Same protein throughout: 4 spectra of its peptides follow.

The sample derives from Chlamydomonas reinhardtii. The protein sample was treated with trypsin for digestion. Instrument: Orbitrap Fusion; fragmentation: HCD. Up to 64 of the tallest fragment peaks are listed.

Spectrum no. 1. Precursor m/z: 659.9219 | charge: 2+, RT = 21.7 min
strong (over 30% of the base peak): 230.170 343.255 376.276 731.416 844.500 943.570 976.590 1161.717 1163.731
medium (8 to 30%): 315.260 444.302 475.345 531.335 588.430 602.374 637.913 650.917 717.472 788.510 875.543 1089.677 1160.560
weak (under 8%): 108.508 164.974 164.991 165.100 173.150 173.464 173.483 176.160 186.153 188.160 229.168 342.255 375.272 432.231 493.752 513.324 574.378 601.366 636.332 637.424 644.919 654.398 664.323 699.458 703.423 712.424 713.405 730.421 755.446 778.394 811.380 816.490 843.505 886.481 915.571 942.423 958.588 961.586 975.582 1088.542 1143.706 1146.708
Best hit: (+229.16)-ITSAELVK(+229.16) (confidence 99%)
Fragment annotation:
  976.590 y7
  230.170 tag ion
  376.276 y1
  343.255 b1
  731.416 b5
  844.500 b6
  943.570 b7
  875.543 y6
  315.260 a1
  602.374 b4
  588.430 y3
  650.917 prec-H2O 2+
  475.345 y2
  717.472 y4
  444.302 b2
  788.510 y5
  531.335 b3
  574.378 a4
  703.423 a5
  513.324 b3-H2O
  915.571 a7
  713.405 b5-H2O
  699.458 y4-H2O
  958.588 y7-H2O

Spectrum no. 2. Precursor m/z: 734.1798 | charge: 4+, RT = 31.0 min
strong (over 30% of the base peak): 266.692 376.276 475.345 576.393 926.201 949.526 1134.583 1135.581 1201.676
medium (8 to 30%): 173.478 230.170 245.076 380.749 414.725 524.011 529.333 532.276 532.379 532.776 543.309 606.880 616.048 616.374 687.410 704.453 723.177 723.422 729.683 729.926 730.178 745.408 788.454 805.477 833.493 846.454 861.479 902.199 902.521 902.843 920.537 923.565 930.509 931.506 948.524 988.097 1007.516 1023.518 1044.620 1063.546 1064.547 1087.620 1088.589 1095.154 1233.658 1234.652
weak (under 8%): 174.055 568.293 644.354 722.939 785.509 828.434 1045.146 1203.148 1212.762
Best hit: (+229.16)-AQNTTTLEFEK(+229.16)PLLELDK(+229.16)R (confidence 99%)
Fragment annotation:
  266.692 y2 2+
  1201.676 b17 2+
  729.926 prec-NH3 4+
  230.170 tag ion
  730.178 prec-NH3 4+ isotope
  1088.589 b8
  920.537 b18 3+
  861.479 b11 2+
  1087.620 b15 2+
  380.749 y4 2+
  923.565 y11 2+
  616.048 y11 3+
  729.683 prec-H2O 4+
  846.454 b6
  988.097 y12 2+
  532.379 y2
  606.880 y8 2+
  524.011 y9 3+
  745.408 b5
  543.309 b3
  1044.620 y13 2+
  1095.154 y14 2+
  785.509 y9 2+
  828.434 b6-H2O
  644.354 b4
  1212.762 y8

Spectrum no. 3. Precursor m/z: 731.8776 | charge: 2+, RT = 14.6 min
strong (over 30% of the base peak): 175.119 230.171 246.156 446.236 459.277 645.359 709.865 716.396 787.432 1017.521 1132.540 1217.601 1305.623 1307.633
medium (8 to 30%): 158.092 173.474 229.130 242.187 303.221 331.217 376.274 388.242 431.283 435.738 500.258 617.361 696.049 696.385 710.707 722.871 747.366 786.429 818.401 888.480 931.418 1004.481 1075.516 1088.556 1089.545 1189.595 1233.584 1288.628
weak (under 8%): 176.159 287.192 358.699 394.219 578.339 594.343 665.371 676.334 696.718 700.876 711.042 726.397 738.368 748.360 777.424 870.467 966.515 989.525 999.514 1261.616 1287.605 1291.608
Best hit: (+229.16)-TGAWAATEAEAR (confidence 99%)
Fragment annotation:
  246.156 y2
  230.171 tag ion
  716.396 b5
  1217.601 b10
  1132.540 y11
  175.119 y1
  1017.521 b8
  446.236 y4
  645.359 b4
  459.277 b3
  787.432 b6
  818.401 y8
  1004.481 y9
  722.871 prec-H2O 2+
  1088.556 b9
  331.217 b1
  888.480 b7
  747.366 y7
  1288.628 b11
  388.242 b2
  431.283 a3
  1075.516 y10
  229.130 y2-NH3
  303.221 a1
  617.361 a4
  158.092 y1-NH3
  676.334 y6
  989.525 a8
  999.514 b8-H2O
  870.467 b7-H2O

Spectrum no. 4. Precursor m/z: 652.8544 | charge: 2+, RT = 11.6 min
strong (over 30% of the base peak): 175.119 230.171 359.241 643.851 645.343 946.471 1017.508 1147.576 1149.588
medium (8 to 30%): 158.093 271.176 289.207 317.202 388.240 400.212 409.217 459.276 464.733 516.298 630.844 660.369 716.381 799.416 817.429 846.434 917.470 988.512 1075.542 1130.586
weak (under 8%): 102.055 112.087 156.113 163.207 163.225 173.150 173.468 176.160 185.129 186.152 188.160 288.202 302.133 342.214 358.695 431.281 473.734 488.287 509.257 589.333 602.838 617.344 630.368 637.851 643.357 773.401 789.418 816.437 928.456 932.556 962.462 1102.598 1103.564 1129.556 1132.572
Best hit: (+229.16)-SAAGEATEALR (confidence 99%)
Fragment annotation:
  175.119 y1
  643.851 prec-H2O 2+
  645.343 b5
  1017.508 b9
  946.471 b8
  230.171 tag ion
  359.241 y3
  716.381 b6
  660.369 y6
  988.512 y10
  917.470 y9
  846.434 y8
  317.202 b1
  817.429 b7
  1130.586 b10
  459.276 b3
  388.240 b2
  271.176 y2-NH3
  799.416 b7-H2O
  158.093 y1-NH3
  289.207 a1
  516.298 b4
  342.214 y3-NH3
  617.344 a5
  789.418 y7
  928.456 b8-H2O
  589.333 y5
  431.281 a3
  288.202 y2
  302.133 internal EAT
  1102.598 a10
  102.055 E immonium
  185.129 internal AL
  112.087 R-NH3 immonium
  488.287 y4

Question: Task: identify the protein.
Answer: acetyl-CoA carboxytransferase (CHLRE_12g519100v5, A8J646).

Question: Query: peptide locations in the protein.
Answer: AQNTTTLEFEKPLLELDKR (67-85), SAAGEATEALR (306-316), ITSAELVK (317-324), TGAWAATEAEAR (410-421).

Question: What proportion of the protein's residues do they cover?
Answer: 50 of the 498 residues, or 10%.